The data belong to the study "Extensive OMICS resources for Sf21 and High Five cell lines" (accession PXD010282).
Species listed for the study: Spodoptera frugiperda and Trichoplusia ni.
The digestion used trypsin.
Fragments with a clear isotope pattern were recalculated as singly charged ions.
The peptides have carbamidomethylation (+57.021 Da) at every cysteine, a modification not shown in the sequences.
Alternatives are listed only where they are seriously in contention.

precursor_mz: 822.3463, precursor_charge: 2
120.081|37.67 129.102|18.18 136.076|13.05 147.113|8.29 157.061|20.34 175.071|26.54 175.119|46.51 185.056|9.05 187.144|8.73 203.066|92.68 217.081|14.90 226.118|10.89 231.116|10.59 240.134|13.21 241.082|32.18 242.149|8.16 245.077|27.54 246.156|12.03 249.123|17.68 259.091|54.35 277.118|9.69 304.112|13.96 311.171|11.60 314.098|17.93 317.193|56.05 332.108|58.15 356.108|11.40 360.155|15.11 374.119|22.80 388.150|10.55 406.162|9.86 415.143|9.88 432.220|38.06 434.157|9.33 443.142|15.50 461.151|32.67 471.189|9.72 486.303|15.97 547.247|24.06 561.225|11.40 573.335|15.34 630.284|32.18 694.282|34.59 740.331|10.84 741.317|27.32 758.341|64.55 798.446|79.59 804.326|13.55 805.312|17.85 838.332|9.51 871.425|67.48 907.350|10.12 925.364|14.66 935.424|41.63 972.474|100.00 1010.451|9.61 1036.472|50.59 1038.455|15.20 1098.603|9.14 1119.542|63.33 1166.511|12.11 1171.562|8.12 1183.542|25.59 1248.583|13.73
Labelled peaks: 175.119 y1 +R, 246.156 y2 +A, 317.193 y3 +A, 432.220 y4 +D, 547.247 y5 +D, 694.282 y6 +M[Oxidation], 935.424 y8 +LQ, 1036.472 y9 +T, 1183.542 y10 +F, 203.066 b2 +SD, 332.108 b3 +E, 461.151 b4 +E, 630.284 y6-CH4SO, 758.341 y7-CH4SO, 805.312 y7-NH3, 871.425 y8-CH4SO, 972.474 y9-CH4SO, 1119.542 y10-CH4SO, 1166.511 y10-NH3, 1248.583 y11-CH4SO, 185.056 b2-H2O, 314.098 b3-H2O, 443.142 b4-H2O, 175.071 a2, 304.112 a3, 217.081 DE-CO internal, 241.082 EE-H2O internal, 242.149 LQ internal, 245.077 DE internal, 249.123 FT internal, 259.091 EE internal, 277.118 EF internal, 356.108 DEE-H2O internal, 374.119 DEE internal, 388.150 EEF-H2O internal, 406.162 EEF internal, 120.081 immonium F
Assignment: SDEEFTLQM[Oxidation]DDAAR
Match confidence: 99%
Alternative assignments: none
PTMs: oxidation on M9 | Calculated monoisotopic mass: 1642.6781 Da | Backbone bonds with an ion: 11 of 13 | Precursor neutral mass: 1642.678 Da